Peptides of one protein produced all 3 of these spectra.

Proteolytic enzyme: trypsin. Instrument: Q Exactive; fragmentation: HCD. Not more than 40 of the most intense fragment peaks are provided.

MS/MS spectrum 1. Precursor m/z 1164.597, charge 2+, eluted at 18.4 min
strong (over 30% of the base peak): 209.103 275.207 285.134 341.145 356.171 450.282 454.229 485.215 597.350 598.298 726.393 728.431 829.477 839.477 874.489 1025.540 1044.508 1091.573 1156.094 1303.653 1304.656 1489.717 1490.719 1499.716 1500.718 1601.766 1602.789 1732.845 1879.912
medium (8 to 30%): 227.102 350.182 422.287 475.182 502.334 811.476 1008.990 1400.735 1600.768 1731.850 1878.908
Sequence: KIAHFEIGEPDFDTPENIKK (confidence 0.99)
Ions assigned: internal AH (209.103) | internal EP (227.102) | y2 (275.207) | internal HF (285.134) | internal PEN (341.145) | internal AHF (356.171) | a4 (422.287) | b4 (450.282) | internal PENI (454.229) | internal PDFD (475.182) | internal AHFE (485.215) | y4 (502.334) | b5 (597.350) | b6 (726.393) | y6 (728.431) | y7 (829.477) | b7 (839.477) | b9 (1025.540) | y9 (1091.573) | p-NH3(2+) (1156.094) | y11 (1303.653) | y11 isotope (1304.656) | y13 (1489.717) | y13 isotope (1490.719) | b13 (1499.716) | b13 isotope (1500.718) | b14 (1600.768) | b14 isotope (1601.766) | y14 (1602.789) | y15 (1731.850) | y15 isotope (1732.845) | y16 (1878.908) | y16 isotope (1879.912)

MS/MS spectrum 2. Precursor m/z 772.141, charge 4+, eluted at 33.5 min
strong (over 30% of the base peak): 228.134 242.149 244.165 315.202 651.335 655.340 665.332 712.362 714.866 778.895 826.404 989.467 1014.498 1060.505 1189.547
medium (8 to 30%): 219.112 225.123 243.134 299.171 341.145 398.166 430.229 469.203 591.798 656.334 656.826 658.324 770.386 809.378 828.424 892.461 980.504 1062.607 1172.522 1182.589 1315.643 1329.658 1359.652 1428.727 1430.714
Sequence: LQTNVYSHAPAFVQVAGIEAYNGPQDAPK (confidence 0.99)
Ions assigned: internal AF (219.112) | b2-NH3 (225.123) | internal VQ (228.134) | b2 (242.149) | internal IE (243.134) | y2 (244.165) | internal QVA (299.171) | y3 (315.202) | internal PQD (341.145) | internal GPQD (398.166) | y4 (430.229) | b11(2+) (591.798) | y6 (655.340) | b12(2+) (665.332) | y7 (712.362) | b13(2+) (714.866) | b14-NH3(2+) (770.386) | b14(2+) (778.895) | y8-NH3 (809.378) | y8 (826.404) | b15(2+) (828.424) | b17(2+) (892.461) | y9 (989.467) | b9 (1014.498) | y10 (1060.505) | y11-NH3 (1172.522) | b11 (1182.589) | y11 (1189.547) | b12 (1329.658) | y13 (1359.652) | b13 (1428.727)

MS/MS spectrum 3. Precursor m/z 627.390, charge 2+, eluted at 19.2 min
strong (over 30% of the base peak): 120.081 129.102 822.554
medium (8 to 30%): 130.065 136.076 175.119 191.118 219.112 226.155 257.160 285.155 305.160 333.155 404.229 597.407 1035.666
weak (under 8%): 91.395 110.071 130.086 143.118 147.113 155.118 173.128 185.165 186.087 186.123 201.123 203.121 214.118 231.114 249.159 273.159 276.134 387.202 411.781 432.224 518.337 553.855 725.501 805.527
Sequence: FAGGVPKPIVLR (confidence 0.99)
Ions assigned: imm F (120.081) | y1 (175.119) | internal AGG (186.087) | a2 (191.118) | internal GGV (214.118) | b2 (219.112) | internal PK (226.155) | b3 (276.134) | internal AGGV (285.155) | a4 (305.160) | b4 (333.155) | a5 (404.229) | y7(2+) (411.781) | b5 (432.224) | y10(2+) (518.337) | y11(2+) (553.855) | y5 (597.407) | y6 (725.501) | y7-NH3 (805.527) | y7 (822.554) | y10 (1035.666)

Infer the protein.
Aminotransferase (COPRO5265_1194, B5Y9Q5, Coprothermobacter proteolyticus).

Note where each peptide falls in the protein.
KIAHFEIGEPDFDTPENIKK (32-51), FAGGVPKPIVLR (134-145), LQTNVYSHAPAFVQVAGIEAYNGPQDAPK (262-290).

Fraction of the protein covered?
61 of the 391 residues, or 16%.